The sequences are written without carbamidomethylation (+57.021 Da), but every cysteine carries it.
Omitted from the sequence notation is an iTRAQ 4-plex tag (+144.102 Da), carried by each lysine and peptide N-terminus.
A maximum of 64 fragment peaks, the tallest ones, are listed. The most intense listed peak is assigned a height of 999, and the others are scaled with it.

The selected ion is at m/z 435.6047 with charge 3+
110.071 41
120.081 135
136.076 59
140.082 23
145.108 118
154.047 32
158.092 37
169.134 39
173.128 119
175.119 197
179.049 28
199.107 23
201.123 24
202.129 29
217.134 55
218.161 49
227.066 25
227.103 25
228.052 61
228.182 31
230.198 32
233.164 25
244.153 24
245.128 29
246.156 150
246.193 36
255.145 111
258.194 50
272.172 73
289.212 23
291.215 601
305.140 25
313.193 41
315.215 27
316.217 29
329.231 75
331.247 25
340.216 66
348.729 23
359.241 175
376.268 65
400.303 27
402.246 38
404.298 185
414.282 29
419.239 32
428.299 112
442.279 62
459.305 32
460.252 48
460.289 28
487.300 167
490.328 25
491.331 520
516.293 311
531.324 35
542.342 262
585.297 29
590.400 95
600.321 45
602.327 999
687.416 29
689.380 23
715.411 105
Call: TIQDLVSLK
Assignment confidence: 99%
Elemental formula: C53[13C]6H105N13[15N]2O17 | Precursor error: -2.5 ppm | Share of listed intensity explained: 56% | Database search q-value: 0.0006 | Protein's organism: Mus musculus | Order taken from the database: none
Matched peaks: 291.22: y1; 404.30: y2; 491.33: y3; 590.40: y4; 246.16: b1; 359.24: b2; 487.30: b3; 602.33: b4; 715.41: b5; 585.30: b4-17; 218.16: a1; 331.25: a2; 459.31: a3; 687.42: a5; 173.13: int(SL-28); 201.12: int(SL); 145.11: tag ion

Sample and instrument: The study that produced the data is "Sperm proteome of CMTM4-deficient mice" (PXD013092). The specimen is from Mus musculus. Recorded for this sample: material: sperm; itraq mix: Cmtm4 knockout and wild type. The digestion used trypsin. Note that the instrument was Q Exactive.